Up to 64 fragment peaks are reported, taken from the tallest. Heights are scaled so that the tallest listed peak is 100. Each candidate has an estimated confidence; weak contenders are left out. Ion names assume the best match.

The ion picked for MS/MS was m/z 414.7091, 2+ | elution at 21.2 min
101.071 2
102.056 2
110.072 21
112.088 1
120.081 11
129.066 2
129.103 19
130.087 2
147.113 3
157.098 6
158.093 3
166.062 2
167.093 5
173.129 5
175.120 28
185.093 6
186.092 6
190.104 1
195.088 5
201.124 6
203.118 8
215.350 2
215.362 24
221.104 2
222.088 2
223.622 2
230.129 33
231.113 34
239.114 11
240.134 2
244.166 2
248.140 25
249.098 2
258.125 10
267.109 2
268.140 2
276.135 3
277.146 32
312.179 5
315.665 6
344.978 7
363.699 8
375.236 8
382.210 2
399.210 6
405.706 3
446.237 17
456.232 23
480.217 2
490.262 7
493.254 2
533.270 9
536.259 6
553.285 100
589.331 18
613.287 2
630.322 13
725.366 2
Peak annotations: y1+ (175.120), y2+ (312.179), y3+ (399.210), y4+ (456.232), y5+ (553.285), y5++ (277.146), b2+ (276.135), y1-NH3+ (158.093), y5-NH3+ (536.259), y5-H2O++ (268.140), b2-H2O+ (258.125), a1+ (101.071), a2+ (248.140), precursor-H2O++ (405.706), imm H (110.072), imm R-NH3 (112.088), imm F (120.081)
Best hit: QFPGSHR, 0.99
Mods: none; Mass error: -0.2 ppm; Matched intensity: 48%; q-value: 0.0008; Protein: ER membrane protein complex subunit 2 (EMC2, Q15006)

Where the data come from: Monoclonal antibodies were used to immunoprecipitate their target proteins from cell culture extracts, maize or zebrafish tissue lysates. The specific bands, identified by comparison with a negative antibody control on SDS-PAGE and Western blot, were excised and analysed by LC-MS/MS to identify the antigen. Sample conditions: material: SDS-PAGE gel band of immunoprecipitate; treatment: immunoprecipitation with monoclonal antibody; extract: antibody pull-down, in-gel digest. Proteolysis: trypsin. Which fragmentation method? HCD.